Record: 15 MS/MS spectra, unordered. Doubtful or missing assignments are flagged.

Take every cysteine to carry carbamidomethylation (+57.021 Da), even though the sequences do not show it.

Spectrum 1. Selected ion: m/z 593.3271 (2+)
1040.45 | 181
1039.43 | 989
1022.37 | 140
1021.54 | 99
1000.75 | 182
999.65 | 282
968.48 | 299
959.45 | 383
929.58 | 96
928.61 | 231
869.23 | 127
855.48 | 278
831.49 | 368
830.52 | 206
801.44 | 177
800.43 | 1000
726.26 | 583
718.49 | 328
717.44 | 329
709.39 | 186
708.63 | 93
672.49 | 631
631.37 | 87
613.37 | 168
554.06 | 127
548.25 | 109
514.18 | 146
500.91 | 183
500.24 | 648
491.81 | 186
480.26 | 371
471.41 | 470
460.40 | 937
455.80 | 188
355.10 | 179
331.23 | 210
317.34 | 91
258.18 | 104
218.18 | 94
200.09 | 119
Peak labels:
y2-18 200.09
y2 218.18
b3 258.18
y3 331.23
y8-18^2 455.80
y4 460.40
y9^2 500.24
b5 514.18
b6 613.37
y6 672.49
b7-17 709.39
b7 726.26
y7 800.43
y7 iso1 801.44
b8 855.48
y8 928.61
y8 iso1 929.58
b9 968.48
y9 999.65
y9 iso1 1000.75
b10-18 1021.54
b10 1039.43
b10 iso1 1040.45
Best candidate: GQ(deam)AQQVIELAK
P(correct): 95%
Other possibilities: -
PTMs: deamidation on Q2; Precursor error: -0.4 ppm; Backbone bonds with an ion: 9 of 10; Measured neutral mass: 1184.640 Da

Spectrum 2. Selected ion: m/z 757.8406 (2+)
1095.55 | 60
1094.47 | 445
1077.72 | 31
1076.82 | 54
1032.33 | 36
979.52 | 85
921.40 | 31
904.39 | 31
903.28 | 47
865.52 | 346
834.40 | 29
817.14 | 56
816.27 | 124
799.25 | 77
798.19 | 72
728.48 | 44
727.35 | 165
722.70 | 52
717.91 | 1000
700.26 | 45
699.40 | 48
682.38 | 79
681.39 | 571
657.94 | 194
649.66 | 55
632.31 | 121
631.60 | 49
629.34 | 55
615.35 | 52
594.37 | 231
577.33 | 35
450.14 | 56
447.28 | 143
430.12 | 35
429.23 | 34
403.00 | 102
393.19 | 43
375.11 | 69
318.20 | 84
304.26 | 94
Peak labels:
y3 318.20
a4 393.19
y4-18 429.23
y4 447.28
y5-17 577.33
y5 594.37
y11^2 629.34
b6-18 632.31
y12^2 657.94
y6 681.39
y6 iso1 682.38
b8-18 816.27
b8-18 iso1 817.14
b8 834.40
y8 865.52
b9 921.40
y9 979.52
y10 1094.47
y10 iso1 1095.55
Best candidate: EAGYN(deam)NIASFENGK
P(correct): 85%
Other possibilities: EAGYNN(deam)IASFENGK, probability 15%
These differ only in where the modification sits.
PTMs: deamidation on N5; Precursor error: -1.2 ppm; Backbone bonds with an ion: 9 of 13; Measured neutral mass: 1513.667 Da

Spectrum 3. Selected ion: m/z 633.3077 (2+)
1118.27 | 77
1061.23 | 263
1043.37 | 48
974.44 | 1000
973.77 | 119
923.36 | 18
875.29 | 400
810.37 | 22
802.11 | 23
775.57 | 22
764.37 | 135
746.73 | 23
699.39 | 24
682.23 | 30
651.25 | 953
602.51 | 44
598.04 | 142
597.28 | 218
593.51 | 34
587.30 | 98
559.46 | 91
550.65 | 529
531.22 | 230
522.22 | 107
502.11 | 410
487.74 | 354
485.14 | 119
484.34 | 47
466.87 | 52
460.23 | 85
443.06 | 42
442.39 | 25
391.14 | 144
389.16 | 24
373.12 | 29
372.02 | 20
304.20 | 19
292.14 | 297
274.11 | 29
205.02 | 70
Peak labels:
y2 205.02
y3-18 274.11
y3 292.14
b3-17 372.02
y4-18 373.12
b3 389.16
y4 391.14
b4-18 484.34
b4-17 485.14
b4 502.11
a5 587.30
b5-18 597.28
y6 651.25
y7 764.37
b7 875.29
b8 974.44
b9-18 1043.37
b9 1061.23
b10 1118.27
Best candidate: (ac)-QM(ox)ALLPYVSGE
P(correct): 85%
Other possibilities: -
PTMs: acetylation on the N-terminus and oxidation on M2; Precursor error: -0.1 ppm; Backbone bonds with an ion: 7 of 10; Measured neutral mass: 1264.601 Da

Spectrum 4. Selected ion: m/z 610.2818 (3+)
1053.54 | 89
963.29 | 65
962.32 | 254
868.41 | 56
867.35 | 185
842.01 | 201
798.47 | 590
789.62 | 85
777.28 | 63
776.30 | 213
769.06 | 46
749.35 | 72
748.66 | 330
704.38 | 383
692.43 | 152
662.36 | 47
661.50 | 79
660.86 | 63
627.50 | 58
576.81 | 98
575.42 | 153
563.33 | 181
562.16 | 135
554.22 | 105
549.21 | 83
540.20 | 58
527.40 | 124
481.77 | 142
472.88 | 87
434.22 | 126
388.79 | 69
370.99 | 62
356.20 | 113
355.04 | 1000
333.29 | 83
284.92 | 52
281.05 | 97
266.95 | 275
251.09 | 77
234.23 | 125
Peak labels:
y2 234.23
y3 333.29
b7^2 388.79
y7^2 434.22
b8-18^2 472.88
b8^2 481.77
y8^2 527.40
b9-18^2 554.22
b5 562.16
b9^2 563.33
y5 575.42
b6 661.50
b11^2 692.43
y6 704.38
b12^2 748.66
b7 776.30
b7 iso1 777.28
b13-18^2 789.62
b13^2 798.47
b14^2 842.01
y7 867.35
y7 iso1 868.41
b8 962.32
b8 iso1 963.29
y8 1053.54
Best candidate: (+26)-TSAEM(ox)VDWYEELVSK
P(correct): 80%
Other possibilities: -
Measured neutral mass: 1827.824 Da

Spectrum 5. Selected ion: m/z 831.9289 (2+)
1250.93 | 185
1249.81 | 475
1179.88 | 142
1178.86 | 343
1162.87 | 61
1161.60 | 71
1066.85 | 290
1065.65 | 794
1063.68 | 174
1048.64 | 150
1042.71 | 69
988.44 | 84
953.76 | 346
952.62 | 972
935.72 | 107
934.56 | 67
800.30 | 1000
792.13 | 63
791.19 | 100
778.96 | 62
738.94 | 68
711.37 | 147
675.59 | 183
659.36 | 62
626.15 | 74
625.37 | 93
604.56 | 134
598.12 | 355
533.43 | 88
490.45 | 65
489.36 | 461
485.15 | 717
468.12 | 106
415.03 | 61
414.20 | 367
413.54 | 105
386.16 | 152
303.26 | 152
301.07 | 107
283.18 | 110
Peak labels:
b3-18 283.18
b3 301.07
y2 303.26
a4 386.16
b4 414.20
b4 iso1 415.03
b5-17 or y8-18^2 468.12
b5 485.15
y4 489.36
y4 iso1 490.45
y9^2 533.43
b6 598.12
y5 604.56
y11^2 625.37
y6 675.59
b7 711.37
y13^2 738.94
y8-18 934.56
y8 952.62
y8 iso1 953.76
b9 988.44
b10-17 1042.71
y9-17 1048.64
y9 1065.65
y9 iso1 1066.85
y10-17 1161.60
y10 1178.86
y10 iso1 1179.88
y11 1249.81
y11 iso1 1250.93
Best candidate: (fo)-SANIALINYADGEKR
P(correct): 90%
Other possibilities: -
PTMs: formylation on the N-terminus; Precursor error: +3.6 ppm; Backbone bonds with an ion: 10 of 14; Measured neutral mass: 1661.843 Da

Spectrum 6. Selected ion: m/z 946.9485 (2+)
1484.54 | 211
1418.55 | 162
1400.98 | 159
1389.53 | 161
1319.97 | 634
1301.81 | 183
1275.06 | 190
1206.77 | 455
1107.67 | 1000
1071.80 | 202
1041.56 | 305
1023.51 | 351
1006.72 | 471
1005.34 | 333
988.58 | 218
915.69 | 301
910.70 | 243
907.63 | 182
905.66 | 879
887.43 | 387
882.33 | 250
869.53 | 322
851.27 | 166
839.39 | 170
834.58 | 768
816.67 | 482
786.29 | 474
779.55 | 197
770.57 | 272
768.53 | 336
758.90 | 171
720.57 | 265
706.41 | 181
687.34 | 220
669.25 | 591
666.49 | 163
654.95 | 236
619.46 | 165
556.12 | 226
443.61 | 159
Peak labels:
y5 619.46
b6 687.34
y6 720.57
b7-18 768.53
y7 834.58
b8 887.43
y8 905.66
b9 or y9-18 988.58
y9 1006.72
y10 1107.67
y11 1206.77
b12 1275.06
y12-18 1301.81
y12 1319.97
y13-18 1400.98
Best candidate: (ac)-GM(ox)DIVIVTTANTDEEAR
P(correct): 40%
Other possibilities: -
Measured neutral mass: 1891.882 Da

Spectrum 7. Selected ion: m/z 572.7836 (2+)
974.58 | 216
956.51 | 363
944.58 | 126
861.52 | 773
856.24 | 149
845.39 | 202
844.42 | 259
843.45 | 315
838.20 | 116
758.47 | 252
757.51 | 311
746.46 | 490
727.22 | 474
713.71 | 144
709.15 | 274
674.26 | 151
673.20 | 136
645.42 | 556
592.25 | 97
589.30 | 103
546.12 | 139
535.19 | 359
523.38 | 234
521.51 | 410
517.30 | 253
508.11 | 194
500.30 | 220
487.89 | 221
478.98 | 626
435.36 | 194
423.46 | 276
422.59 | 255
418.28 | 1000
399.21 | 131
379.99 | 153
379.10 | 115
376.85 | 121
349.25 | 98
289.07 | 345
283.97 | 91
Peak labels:
y2 289.07
b4 399.21
y3 418.28
y9^2 487.89
b5 500.30
y4 517.30
y10^2 523.38
y6 645.42
y7 746.46
y8 861.52
y9 974.58
Best candidate: (ac)-GALDTAGVENR
P(correct): 85%
Other possibilities: -
PTMs: acetylation on the N-terminus; Precursor error: +0.6 ppm; Backbone bonds with an ion: 8 of 10; Measured neutral mass: 1143.553 Da

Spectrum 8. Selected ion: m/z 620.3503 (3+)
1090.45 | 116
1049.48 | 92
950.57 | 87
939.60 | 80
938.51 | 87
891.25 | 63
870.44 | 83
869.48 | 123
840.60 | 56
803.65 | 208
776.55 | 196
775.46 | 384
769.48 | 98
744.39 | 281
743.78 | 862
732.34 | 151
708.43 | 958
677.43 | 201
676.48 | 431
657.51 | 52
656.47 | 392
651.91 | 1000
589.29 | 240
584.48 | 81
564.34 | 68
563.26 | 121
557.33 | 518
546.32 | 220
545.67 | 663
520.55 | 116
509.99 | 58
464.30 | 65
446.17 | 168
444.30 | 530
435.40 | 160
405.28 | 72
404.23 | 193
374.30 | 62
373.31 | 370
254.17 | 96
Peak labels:
b2 254.17
y3 373.31
y3 iso1 374.30
y4 444.30
b8^2 446.17
b10^2 545.67
y5 557.33
b12^2 651.91
y6 656.47
y6 iso1 657.51
b13^2 708.43
b14^2 743.78
y7 769.48
y15^2 803.65
y8 840.60
y9-18 950.57
b10 1090.45
Best candidate: (+26)-INPESPNIQAIVIAPTR
P(correct): 80%
Other possibilities: -
Measured neutral mass: 1858.029 Da

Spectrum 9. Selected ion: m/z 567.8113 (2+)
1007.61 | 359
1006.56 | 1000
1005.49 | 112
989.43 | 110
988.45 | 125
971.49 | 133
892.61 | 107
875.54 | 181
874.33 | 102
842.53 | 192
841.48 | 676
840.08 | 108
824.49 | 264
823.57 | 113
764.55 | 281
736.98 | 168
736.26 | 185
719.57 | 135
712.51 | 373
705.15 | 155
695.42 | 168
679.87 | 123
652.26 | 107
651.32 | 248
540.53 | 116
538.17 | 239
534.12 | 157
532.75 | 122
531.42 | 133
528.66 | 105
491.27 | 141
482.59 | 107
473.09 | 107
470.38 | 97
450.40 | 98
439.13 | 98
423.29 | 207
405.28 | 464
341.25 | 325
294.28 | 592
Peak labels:
y2 294.28
y3-18 405.28
y3 423.29
y4 538.17
y5 651.32
y5 iso1 652.26
b6-17 695.42
b6 712.51
y6 764.55
b7-18 823.57
b7-17 824.49
b7 841.48
b7 iso1 842.53
y7-17 875.54
y7 892.61
b8-17 971.49
b8 988.45
y8 1006.56
y8 iso1 1007.61
Best candidate: KNQLIN(deam)EFK
P(correct): 99%
Other possibilities: -
PTMs: deamidation on N6; Precursor error: -0.0 ppm; Backbone bonds with an ion: 8 of 8; Measured neutral mass: 1133.608 Da

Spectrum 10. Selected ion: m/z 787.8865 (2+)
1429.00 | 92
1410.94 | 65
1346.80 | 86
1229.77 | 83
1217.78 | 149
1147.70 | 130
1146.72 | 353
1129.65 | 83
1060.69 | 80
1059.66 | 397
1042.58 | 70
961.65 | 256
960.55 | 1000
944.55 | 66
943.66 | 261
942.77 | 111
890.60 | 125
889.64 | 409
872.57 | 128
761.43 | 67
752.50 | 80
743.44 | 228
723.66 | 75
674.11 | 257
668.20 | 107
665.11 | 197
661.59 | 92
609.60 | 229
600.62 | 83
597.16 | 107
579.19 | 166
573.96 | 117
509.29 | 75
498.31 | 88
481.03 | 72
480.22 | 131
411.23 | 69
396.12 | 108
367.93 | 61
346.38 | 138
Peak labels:
y3 346.38
b4-18 411.23
b5-18 498.31
y11^2 573.96
y12-18^2 600.62
y12^2 609.60
y6 661.59
y13-18^2 665.11
y13^2 674.11
y14^2 723.66
y8-17 872.57
y8 889.64
y8 iso1 890.60
y9-17 943.66
y9-17 iso1 944.55
y9 960.55
y9 iso1 961.65
y10-17 1042.58
y10 1059.66
y10 iso1 1060.69
y11-17 1129.65
y11 1146.72
y11 iso1 1147.70
y12 1217.78
b12 1229.77
y13 1346.80
b14-18 1410.94
Best candidate: Q(deam)VEASVANNEADKAK
P(correct): 98%
Other possibilities: -
PTMs: deamidation on Q1; Precursor error: +0.0 ppm; Backbone bonds with an ion: 9 of 14; Measured neutral mass: 1573.758 Da

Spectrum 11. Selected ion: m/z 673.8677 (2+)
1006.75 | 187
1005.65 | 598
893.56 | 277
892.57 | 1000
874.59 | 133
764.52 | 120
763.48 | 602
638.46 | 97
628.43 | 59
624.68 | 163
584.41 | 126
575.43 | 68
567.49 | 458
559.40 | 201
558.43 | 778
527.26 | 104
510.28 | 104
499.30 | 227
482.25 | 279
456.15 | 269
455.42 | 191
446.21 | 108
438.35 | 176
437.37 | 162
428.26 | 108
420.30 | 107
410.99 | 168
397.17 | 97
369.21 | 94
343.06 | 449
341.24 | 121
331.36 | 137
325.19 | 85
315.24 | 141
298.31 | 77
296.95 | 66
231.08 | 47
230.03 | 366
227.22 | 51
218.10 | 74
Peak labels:
b3-17 325.19
y4-18 428.26
b4-18 437.37
b4-17 438.35
y4 446.21
b4 455.42
y5-17 or y10-18^2 558.43
y10^2 or b5-17 567.49
y5 575.43
b5 584.41
y11^2 624.68
y7 763.48
y7 iso1 764.52
y8-18 874.59
y8 892.57
y8 iso1 893.56
y9 1005.65
y9 iso1 1006.75
Best candidate: VNKLESTQ(deam)TAVR
P(correct): 98%
Other possibilities: -
PTMs: deamidation on Q8; Precursor error: +0.5 ppm; Backbone bonds with an ion: 6 of 11; Measured neutral mass: 1345.721 Da

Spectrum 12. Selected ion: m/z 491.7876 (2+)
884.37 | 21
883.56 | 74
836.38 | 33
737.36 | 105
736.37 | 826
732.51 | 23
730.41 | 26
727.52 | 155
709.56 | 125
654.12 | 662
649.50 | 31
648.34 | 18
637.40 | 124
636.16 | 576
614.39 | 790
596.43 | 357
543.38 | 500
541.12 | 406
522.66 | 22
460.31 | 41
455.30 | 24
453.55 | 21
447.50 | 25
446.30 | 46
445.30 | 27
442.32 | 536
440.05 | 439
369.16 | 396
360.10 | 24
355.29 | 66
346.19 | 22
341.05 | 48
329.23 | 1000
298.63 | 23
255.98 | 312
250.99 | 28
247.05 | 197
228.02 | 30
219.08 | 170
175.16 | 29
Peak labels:
y1 175.16
a3 228.02
b3 255.98
y3 329.23
b4 369.16
b5 440.05
y4 442.32
b6 541.12
y5 543.38
y6 614.39
y7-18 709.56
y7 727.52
Best candidate: (fo)-GGLIATLPGR
P(correct): 90%
Other possibilities: -
PTMs: formylation on the N-terminus; Precursor error: -0.1 ppm; Backbone bonds with an ion: 6 of 9; Measured neutral mass: 981.561 Da

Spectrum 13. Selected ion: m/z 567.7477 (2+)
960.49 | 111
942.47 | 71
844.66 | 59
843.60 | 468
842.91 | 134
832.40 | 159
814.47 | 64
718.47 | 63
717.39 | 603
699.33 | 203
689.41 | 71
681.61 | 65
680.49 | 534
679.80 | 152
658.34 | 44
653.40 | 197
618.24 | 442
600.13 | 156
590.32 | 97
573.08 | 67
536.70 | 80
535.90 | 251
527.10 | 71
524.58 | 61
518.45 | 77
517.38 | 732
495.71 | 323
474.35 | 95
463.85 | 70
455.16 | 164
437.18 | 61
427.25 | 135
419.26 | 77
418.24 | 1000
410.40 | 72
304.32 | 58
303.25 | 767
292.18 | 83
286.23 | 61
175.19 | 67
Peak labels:
y1 175.19
y2-17 286.23
b3 292.18
y2 303.25
y3 418.24
y3 iso1 419.26
a4 427.25
b4-18 437.18
b4 455.16
y7^2 495.71
y4 517.38
y4 iso1 518.45
y8^2 524.58
a5 590.32
b5 618.24
y5 680.49
y5 iso1 681.61
a6 689.41
b6-18 699.33
b6 717.39
b6 iso1 718.47
b7-18 814.47
b7 832.40
y6 843.60
y6 iso1 844.66
b8-18 942.47
b8 960.49
Best candidate: SGM(ox)YYVN(deam)QR
P(correct): 95%
Other possibilities: SGM(ox)YYVNQ(deam)R, probability 5%
These differ only in where the modification sits.
PTMs: oxidation on M3 and deamidation on N7; Precursor error: -0.3 ppm; Backbone bonds with an ion: 8 of 8; Measured neutral mass: 1133.481 Da

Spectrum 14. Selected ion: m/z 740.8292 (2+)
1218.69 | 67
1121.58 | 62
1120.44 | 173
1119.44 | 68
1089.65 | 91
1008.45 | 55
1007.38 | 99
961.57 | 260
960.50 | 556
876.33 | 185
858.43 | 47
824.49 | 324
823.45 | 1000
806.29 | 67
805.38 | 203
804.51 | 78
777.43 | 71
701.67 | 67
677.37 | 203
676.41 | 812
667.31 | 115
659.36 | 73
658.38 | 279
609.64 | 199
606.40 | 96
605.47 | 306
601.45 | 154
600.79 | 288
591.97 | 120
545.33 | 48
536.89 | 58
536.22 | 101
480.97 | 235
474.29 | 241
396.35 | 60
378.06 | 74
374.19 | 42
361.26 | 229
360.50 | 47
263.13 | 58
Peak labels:
b2 263.13
y3 361.26
b3-18 374.19
y4 474.29
y8^2 480.97
y9^2 545.33
y10-18^2 600.79
y5 605.47
y5 iso1 606.40
b5 or y6-18 658.38
y11^2 667.31
y6 676.41
y6 iso1 677.37
a6 777.43
b6 805.38
b6 iso1 806.29
y7 823.45
y7 iso1 824.49
b7-18 858.43
b7 876.33
y8 960.50
y8 iso1 961.57
b8 1007.38
b8 iso1 1008.45
y9 1089.65
b9 1120.44
b9 iso1 1121.58
y10 1218.69
Best candidate: FDEQ(deam)HFAMIGER
P(correct): 98%
Other possibilities: -
PTMs: deamidation on Q4; Precursor error: -1.0 ppm; Backbone bonds with an ion: 9 of 11; Measured neutral mass: 1479.644 Da

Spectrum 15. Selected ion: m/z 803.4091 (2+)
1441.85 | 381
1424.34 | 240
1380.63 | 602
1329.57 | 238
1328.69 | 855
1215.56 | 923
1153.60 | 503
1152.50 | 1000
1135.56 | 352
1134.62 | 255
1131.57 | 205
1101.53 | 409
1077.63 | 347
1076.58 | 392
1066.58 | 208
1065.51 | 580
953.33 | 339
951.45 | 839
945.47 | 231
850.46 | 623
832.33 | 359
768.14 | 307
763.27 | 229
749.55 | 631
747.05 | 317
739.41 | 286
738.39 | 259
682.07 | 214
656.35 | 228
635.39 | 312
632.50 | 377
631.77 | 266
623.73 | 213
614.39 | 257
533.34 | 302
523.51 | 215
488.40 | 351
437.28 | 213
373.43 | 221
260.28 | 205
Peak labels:
y2 260.28
y3 373.43
b4-17 437.28
y4 488.40
y9^2 533.34
y5 635.39
y12-18^2 682.07
b7-18 738.39
y13^2 739.41
y6 749.55
y7 850.46
y8 951.45
y9 1065.51
y9 iso1 1066.58
y10-18 1134.62
y10 1152.50
y10 iso1 1153.60
y12 1380.63
Best candidate: QPVQ(deam)SNTTNFDILK
P(correct): 80%
Other possibilities: Q(deam)PVQSNTTNFDILK, probability 10%
These differ only in where the modification sits.
Measured neutral mass: 1604.804 Da

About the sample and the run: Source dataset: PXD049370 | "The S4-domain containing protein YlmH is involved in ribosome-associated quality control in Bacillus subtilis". The specimen is from Bacillus subtilis subsp. subtilis str. 168. Proteins were proteolysed with trypsin. Spectra from Q Exactive Plus. Fragment tolerance: 0.5 m/z.